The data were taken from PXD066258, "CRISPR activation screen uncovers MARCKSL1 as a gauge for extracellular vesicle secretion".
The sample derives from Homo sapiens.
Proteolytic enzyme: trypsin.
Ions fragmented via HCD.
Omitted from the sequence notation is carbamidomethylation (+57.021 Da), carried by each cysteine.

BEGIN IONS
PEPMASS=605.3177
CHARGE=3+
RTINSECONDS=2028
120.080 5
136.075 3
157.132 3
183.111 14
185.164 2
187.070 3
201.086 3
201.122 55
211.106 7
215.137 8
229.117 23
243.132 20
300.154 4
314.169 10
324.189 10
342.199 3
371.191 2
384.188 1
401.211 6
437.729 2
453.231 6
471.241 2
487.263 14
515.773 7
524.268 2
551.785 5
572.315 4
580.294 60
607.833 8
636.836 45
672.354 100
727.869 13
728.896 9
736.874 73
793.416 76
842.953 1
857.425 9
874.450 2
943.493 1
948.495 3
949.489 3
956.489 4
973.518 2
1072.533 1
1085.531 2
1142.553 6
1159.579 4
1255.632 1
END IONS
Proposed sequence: EVLEALGEVMVSRPRE - 0.99
PTMs: none
Molecular formula: C77H132N22O26S
Calculated mass: 1812.9404 Da
Mass error: -5.0 ppm
Backbone bonds with an ion: 10 of 15
Taxon: Homo sapiens
Neutral mass: 1812.931 Da
Peak identities:
| m/z | ion |
|---|---|
| 401.211 | y3 |
| 874.450 | y7 |
| 437.729 | y7²⁺ |
| 973.518 | y8 |
| 487.263 | y8²⁺ |
| 551.785 | y9²⁺ |
| 1159.579 | y10 |
| 580.294 | y10²⁺ |
| 636.836 | y11²⁺ |
| 672.354 | y12²⁺ |
| 736.874 | y13²⁺ |
| 793.416 | y14²⁺ |
| 842.953 | y15²⁺ |
| 229.117 | b2 |
| 342.199 | b3 |
| 471.241 | b4 |
| 384.188 | y3-NH3 |
| 857.425 | y7-NH3 |
| 956.489 | y8-NH3 |
| 1085.531 | y9-NH3 |
| 1142.553 | y10-NH3 |
| 1255.632 | y11-NH3 |
| 727.869 | y13-H2O²⁺ |
| 211.106 | b2-H2O |
| 324.189 | b3-H2O |
| 453.231 | b4-H2O |
| 524.268 | b5-H2O |
| 201.122 | a2 |
| 187.070 | int. GE |
| 201.086 | int. EA |
| 215.137 | int. LE-CO |
| 243.132 | int. LE |
| 300.154 | int. LGE |
| 314.169 | int. LEA |
| 371.191 | int. EALG |